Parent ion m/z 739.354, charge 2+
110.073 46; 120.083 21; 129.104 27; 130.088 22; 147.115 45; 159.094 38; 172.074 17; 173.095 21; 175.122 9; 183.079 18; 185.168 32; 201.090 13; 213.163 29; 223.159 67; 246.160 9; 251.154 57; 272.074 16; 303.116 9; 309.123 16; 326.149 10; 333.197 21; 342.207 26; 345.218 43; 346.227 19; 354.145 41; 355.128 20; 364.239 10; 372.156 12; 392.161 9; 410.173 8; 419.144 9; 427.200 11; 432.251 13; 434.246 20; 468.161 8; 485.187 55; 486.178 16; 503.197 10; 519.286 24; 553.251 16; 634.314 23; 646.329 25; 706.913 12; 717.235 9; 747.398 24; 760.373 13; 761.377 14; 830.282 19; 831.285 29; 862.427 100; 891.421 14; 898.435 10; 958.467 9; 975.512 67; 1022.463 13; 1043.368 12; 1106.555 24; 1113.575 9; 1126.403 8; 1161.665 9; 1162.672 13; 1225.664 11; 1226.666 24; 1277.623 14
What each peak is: [(862.43, "y8"), (975.51, "y9"), (485.19, "b5-H2O"), (147.12, "y1"), (345.22, "y3"), (354.15, "b4-H2O"), (129.10, "y1-H2O"), (342.21, "int. IDL"), (747.40, "y7"), (519.29, "y5"), (1106.56, "y10"), (634.31, "y6"), (130.09, "y1-NH3"), (173.10, "a2"), (355.13, "b4-NH3"), (183.08, "b2-H2O"), (172.07, "int. GN"), (1277.62, "y12"), (432.25, "y4"), (201.09, "b2"), (372.16, "b4"), (503.20, "b5"), (303.12, "int. GNM")]
Suggested sequence: EAGNMIDLDSSPTK (prob. 99%)
Elemental formula: C60H100N16O25S | Intensity explained: 47% | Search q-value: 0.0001 | Residues the ladder does not order: E1-A2, G3-N4, P12-T13

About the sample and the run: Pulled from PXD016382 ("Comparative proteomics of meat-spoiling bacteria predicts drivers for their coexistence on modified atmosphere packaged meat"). Five meat-spoiling bacteria (Brochothrix thermosphacta and four lactic acid bacteria of the genera Carnobacterium and Leuconostoc) were grown in a meat simulation medium under constant aeration with air, 100% N2, 30% CO2/70% O2 or 30% CO2/70% N2. The study asks how oxygen and carbon dioxide reshape each species' proteome, using label-free quantitative proteomics of exponential-phase cells from triplicate cultures. The sample: material: bacterial cells; medium: meat simulation medium; time: exponential growth phase. Proteins were subjected to digestion with trypsin. Fragment spectra were generated by HCD and measured on Q Exactive HF-X.